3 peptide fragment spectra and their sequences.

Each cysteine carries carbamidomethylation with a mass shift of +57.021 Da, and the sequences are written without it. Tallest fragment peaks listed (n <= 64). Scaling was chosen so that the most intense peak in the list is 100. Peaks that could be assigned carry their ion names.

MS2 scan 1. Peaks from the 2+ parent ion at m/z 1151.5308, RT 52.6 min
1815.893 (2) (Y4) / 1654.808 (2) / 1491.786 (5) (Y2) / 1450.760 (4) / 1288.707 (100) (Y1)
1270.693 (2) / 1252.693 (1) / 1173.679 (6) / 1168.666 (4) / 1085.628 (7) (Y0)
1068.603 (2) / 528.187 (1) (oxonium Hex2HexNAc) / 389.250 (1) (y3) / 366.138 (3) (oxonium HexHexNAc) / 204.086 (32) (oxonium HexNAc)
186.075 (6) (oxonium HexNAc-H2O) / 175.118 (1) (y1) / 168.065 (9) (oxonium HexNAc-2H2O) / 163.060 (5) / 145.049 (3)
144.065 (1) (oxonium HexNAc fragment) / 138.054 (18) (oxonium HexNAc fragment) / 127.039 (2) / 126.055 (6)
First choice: DGLALN(HexNAc2Hex5)LTLR, 90%
Modified residues: an N-glycan of composition HexNAc2Hex5 on N6

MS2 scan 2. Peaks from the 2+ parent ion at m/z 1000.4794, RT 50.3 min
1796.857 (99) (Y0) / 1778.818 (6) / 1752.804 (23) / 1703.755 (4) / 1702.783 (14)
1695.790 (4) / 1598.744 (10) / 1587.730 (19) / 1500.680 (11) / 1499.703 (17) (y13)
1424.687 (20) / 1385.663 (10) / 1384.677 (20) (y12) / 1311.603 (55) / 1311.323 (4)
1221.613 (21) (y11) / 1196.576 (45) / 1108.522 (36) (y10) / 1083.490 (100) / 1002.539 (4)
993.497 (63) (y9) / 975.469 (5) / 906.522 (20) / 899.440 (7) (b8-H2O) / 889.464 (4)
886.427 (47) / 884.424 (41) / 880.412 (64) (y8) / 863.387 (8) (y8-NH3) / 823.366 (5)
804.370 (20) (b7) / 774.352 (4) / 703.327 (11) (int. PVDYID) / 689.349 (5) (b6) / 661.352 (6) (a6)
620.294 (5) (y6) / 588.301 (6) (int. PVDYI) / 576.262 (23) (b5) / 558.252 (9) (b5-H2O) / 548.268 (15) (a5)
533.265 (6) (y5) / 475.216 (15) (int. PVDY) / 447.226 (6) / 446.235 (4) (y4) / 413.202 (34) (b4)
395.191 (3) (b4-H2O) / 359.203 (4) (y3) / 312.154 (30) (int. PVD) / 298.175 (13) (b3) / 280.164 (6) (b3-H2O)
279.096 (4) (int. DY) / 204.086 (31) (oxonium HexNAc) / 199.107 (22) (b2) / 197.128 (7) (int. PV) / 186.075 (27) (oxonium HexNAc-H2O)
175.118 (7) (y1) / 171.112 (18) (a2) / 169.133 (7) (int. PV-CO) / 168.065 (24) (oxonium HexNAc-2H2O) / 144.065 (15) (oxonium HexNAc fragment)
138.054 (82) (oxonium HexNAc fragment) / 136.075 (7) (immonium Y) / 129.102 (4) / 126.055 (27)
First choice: TPVDYIDLPYSSSPSR, carrying O-linked sugar of composition HexNAc1 (+203.079 Da) at an undetermined site, 90%

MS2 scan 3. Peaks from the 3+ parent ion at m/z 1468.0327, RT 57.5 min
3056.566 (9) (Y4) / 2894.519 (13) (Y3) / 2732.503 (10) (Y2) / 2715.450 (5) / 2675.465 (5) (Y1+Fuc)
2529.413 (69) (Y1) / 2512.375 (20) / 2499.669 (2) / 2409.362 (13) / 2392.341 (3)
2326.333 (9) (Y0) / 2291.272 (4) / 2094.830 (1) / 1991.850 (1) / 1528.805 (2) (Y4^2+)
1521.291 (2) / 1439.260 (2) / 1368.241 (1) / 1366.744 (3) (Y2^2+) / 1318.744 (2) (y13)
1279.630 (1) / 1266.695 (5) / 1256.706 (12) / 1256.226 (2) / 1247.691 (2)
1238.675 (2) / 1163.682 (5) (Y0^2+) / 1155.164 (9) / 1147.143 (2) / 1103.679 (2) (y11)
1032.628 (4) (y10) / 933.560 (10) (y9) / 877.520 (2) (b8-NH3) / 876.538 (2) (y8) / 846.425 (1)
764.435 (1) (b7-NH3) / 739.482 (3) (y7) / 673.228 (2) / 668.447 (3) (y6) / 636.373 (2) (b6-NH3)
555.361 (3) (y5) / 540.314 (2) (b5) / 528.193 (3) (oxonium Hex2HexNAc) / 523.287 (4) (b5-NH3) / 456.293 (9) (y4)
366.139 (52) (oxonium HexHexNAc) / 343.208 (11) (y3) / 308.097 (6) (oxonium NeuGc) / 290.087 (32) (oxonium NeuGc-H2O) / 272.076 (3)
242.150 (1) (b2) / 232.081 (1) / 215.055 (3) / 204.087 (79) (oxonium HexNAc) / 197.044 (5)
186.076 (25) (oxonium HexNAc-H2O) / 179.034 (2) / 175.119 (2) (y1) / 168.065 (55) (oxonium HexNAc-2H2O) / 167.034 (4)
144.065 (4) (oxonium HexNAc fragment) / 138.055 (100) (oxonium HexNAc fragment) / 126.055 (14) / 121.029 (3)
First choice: QLINALQIN(HexNAc4Hex5Fuc1NeuGc1)NTAVGHALVLPAR, 90%
Modified residues: an N-glycan of composition HexNAc4Hex5Fuc1NeuGc1 on N9

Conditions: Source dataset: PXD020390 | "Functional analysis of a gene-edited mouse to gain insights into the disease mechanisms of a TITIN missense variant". The sample was obtained from Mus musculus. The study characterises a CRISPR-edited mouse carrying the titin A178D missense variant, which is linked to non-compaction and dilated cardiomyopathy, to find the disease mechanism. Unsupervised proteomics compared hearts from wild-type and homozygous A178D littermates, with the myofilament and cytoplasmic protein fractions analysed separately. Heart proteins fractionated into myofilament and cytoplasmic fractions; digestion on S-Trap 96-well plates following the manufacturer's protocol; LC-MS/MS on a Q Exactive. Sample details: material: heart. Enzyme: trypsin. Run on Q Exactive.